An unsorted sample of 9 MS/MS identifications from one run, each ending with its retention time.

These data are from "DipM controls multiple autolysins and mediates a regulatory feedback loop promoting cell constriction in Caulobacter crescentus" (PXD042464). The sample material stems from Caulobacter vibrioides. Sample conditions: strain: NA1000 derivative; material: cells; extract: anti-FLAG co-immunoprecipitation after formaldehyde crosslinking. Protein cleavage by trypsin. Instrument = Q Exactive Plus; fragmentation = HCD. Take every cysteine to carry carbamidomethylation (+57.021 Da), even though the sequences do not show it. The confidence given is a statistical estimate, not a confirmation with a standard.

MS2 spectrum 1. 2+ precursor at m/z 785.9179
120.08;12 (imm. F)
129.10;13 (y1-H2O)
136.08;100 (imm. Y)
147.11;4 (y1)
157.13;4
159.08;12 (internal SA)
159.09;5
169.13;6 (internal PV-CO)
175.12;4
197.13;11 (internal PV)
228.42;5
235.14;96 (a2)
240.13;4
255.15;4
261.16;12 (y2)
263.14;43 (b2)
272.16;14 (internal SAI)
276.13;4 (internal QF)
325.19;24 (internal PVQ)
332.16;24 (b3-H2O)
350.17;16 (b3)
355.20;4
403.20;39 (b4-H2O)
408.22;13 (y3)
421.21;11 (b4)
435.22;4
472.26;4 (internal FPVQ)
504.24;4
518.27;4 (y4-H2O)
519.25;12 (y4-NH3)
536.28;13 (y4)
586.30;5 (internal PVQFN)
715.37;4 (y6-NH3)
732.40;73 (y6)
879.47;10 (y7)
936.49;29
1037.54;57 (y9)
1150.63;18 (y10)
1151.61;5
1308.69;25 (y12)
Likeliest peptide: YVSAITGFPVQFNK (99%)
Eluted at 53.7 min

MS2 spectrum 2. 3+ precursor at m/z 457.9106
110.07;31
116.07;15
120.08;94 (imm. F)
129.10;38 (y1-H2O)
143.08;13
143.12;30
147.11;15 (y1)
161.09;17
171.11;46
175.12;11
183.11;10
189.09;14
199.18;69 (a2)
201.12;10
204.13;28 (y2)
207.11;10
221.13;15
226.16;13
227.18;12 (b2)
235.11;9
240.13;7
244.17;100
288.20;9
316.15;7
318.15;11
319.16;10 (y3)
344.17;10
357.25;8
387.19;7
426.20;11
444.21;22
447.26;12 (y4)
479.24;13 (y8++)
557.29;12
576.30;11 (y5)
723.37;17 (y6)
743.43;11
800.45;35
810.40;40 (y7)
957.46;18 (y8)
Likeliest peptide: LLSTFSFEKDGK (99%)
Probable second peptide in the scan: LGADSLIPK, 2+, precursor 457.27. Ions: b2 171.11, y2 244.17, y3 357.25, b5 444.21, b6 557.29, y7 743.43, y8 800.45
Eluted at 34.9 min

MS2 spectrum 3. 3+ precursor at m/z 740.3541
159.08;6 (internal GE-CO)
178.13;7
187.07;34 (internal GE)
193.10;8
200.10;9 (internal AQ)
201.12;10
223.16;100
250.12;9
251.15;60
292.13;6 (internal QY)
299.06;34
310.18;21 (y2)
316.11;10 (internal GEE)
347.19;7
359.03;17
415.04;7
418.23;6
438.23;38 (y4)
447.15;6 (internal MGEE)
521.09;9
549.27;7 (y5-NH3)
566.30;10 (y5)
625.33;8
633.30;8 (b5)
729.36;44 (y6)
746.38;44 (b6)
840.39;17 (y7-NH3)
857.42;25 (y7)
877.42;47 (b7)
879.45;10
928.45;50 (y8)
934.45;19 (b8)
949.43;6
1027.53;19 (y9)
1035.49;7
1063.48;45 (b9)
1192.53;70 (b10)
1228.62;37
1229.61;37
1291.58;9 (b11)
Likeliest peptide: DDRVFLMGEEVAQYQGAYK (99%)
Eluted at 51.4 min

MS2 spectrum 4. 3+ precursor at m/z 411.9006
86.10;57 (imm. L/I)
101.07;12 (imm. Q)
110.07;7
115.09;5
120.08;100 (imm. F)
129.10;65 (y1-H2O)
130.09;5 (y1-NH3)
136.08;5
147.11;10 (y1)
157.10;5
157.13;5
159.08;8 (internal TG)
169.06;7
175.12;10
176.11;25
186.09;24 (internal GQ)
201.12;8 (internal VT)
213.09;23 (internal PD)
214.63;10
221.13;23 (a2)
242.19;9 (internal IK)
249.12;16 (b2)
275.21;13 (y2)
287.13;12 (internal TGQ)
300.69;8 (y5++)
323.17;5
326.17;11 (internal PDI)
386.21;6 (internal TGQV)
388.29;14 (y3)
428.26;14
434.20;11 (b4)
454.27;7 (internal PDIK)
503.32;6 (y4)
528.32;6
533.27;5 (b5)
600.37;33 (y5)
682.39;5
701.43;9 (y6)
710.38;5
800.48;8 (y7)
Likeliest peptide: FTGQVTPDIKK (99%)
Eluted at 18.6 min

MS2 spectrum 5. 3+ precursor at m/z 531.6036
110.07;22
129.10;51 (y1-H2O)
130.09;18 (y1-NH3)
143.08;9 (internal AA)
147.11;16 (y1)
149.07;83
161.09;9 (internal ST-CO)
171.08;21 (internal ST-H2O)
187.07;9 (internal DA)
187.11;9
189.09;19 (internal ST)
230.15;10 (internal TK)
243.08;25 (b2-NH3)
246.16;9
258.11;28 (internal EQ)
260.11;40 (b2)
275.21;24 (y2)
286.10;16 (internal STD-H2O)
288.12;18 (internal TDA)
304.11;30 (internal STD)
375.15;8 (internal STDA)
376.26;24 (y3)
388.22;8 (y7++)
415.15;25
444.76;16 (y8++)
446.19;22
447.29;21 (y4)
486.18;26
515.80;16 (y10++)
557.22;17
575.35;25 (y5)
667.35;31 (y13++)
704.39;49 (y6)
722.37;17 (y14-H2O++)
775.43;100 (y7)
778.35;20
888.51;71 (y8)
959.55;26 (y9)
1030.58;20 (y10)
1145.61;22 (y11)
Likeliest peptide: MQSTDAALAEQATKK (99%)
Eluted at 17.0 min

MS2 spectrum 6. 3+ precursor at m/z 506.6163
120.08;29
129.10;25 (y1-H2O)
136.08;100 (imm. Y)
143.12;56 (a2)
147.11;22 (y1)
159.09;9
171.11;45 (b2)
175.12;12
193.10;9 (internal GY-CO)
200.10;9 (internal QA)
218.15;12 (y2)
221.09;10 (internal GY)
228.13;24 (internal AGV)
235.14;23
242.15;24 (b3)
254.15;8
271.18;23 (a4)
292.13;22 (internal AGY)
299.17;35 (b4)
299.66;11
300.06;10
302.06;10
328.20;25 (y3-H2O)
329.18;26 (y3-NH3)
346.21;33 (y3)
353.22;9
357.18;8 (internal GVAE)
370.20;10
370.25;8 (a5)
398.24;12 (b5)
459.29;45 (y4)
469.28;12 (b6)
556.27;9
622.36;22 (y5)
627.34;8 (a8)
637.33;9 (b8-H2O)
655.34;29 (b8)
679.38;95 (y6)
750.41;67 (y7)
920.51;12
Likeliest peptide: VAAGVAEGLAGYIQAK (99%)
Eluted at 46.6 min

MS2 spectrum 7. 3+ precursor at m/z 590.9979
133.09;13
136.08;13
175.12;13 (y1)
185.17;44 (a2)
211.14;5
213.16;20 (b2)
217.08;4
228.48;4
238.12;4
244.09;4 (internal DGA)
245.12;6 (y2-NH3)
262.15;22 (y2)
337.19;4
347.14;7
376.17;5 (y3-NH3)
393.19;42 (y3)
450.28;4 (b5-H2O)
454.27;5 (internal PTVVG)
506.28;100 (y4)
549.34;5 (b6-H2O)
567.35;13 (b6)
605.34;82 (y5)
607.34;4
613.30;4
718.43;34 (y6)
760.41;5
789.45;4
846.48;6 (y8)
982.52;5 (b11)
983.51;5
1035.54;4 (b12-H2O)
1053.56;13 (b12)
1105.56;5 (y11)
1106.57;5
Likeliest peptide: VIGPTVVGSDGALVIMSR (99%)
Eluted at 56.2 min

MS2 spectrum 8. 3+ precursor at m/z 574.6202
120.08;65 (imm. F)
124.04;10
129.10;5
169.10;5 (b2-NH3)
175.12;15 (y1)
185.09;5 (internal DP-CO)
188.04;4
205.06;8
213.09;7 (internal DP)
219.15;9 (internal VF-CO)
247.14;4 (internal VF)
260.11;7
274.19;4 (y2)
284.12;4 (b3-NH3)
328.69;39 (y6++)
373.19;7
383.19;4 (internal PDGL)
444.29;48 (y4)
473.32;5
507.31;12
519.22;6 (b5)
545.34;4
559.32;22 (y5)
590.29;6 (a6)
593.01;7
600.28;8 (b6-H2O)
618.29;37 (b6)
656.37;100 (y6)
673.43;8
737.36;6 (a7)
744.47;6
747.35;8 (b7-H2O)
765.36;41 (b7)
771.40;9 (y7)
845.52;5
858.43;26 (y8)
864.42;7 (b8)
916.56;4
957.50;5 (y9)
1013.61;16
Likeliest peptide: KGDMSVFVSDPDGLVR (99%)
Eluted at 42.2 min

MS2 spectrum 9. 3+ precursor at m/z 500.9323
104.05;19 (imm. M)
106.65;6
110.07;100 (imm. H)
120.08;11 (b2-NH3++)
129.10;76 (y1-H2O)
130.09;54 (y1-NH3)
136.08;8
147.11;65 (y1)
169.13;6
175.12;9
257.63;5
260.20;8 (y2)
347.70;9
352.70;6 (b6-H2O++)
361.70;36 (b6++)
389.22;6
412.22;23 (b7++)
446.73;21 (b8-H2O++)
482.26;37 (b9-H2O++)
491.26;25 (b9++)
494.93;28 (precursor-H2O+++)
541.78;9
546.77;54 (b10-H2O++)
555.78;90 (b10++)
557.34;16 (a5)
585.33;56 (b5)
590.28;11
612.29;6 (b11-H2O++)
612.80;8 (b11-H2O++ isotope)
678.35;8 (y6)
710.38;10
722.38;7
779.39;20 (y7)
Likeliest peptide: RVLSEHTSAEMLK (99%)
Eluted at 16.5 min